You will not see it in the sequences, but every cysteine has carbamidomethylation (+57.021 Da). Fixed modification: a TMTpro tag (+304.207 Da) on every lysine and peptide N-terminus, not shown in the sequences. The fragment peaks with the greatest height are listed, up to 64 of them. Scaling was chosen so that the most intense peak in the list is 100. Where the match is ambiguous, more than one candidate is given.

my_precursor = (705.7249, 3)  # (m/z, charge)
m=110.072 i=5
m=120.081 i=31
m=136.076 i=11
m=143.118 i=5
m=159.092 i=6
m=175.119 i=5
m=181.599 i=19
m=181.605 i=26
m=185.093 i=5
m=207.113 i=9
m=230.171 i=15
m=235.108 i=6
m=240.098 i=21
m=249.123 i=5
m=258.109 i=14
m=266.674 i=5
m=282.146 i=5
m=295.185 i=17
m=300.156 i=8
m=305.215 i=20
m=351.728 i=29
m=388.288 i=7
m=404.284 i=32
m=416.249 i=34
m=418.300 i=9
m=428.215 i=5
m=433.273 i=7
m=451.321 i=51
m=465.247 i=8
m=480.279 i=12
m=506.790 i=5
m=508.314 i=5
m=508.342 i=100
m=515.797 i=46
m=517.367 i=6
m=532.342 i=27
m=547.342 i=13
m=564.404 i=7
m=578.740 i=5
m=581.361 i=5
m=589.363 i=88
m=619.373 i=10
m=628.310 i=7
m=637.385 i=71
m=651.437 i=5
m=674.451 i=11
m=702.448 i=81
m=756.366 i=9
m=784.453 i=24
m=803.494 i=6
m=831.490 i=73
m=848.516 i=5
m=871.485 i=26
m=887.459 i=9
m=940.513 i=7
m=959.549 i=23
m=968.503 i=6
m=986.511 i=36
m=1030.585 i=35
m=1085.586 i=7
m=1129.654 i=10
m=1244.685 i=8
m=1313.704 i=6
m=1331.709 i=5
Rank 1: VQGLEQAVDSFEGK [0.99]
Elemental formula: C81[13C]14H153N19[15N]4O30 | Calculated mass: 2114.1505 Da | Matched intensity: 70% | From protein: BAG family molecular chaperone regulator 3 (Bag3, Q9JLV1) | Residues: 437-450 | Species: Mus musculus | Measured neutral mass: 2114.153 Da | Order taken from the database: none
Peak annotations: 120.081 imm(F), 207.113 int SF-CO, 235.108 int SF, 240.098 int EQ-H2O, 258.109 int EQ, 282.146 int GLE-H2O, 300.156 int GLE, 305.215 intact tag, 404.284 b(1), 428.215 int QGLE, 451.321 y(1), 508.342 y(2), 532.342 b(2), 589.363 b(3), 619.373 y(3)-H2O, 637.385 y(3), 674.451 a(4), 702.448 b(4), 784.453 y(4), 803.494 a(5), 831.490 b(5), 871.485 y(5), 959.549 b(6), 968.503 y(6)-H2O, 986.511 y(6), 1030.585 b(7), 1085.586 y(7), 1129.654 b(8), 1244.685 b(9), 1313.704 b(10)-H2O, 1331.709 b(10)

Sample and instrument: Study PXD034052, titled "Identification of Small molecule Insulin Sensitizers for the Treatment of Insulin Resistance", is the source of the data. Origin (species): Mus musculus. Sample conditions: multiplex: pooled TMTpro-16plex channels of mixed experimental conditions. The digest was prepared with trypsin. Spectra from Orbitrap Eclipse, fragmentation method HCD.